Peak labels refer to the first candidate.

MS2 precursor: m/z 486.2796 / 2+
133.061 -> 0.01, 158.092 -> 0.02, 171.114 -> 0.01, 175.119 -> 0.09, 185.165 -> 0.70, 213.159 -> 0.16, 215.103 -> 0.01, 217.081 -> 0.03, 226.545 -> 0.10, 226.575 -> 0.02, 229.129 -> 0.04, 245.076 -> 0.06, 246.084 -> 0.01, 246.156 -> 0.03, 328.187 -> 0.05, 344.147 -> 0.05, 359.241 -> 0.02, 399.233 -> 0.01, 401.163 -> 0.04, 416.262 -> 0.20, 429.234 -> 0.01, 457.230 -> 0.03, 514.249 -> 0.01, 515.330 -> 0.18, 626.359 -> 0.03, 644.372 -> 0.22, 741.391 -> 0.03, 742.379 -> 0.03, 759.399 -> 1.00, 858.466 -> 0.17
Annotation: y1 (175.119) | y2 (246.156) | y3 (359.241) | y4 (416.262) | y5 (515.330) | y6 (644.372) | y7 (759.399) | y8 (858.466) | b2 (213.159) | b3 (328.187) | b4 (457.230) | y1-NH3 (158.092) | y2-NH3 (229.129) | y4-NH3 (399.233) | y6-H2O (626.359) | y7-H2O (741.391) | y7-NH3 (742.379) | a2 (185.165) | a4 (429.234) | GI internal (171.114) | VD internal (215.103) | DE-CO internal (217.081) | DE internal (245.076) | VDE internal (344.147) | DEVG internal (401.163)
Sequence: LVDEVGIAR
Confidence: secure
Molecular formula: C42H74N12O14
Monoisotopic mass: 970.5447 Da
Error: -0.1 ppm
Backbone bonds with an ion: 8 of 8
Measured neutral mass: 970.545 Da
Order not shown by the fragments: none

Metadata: The sample: organism: Fervidobacterium sp; strain: DSM 21710; genome: CP126500. Digestion of the proteins employed trypsin. These spectra were measured on Orbitrap Exploris 480.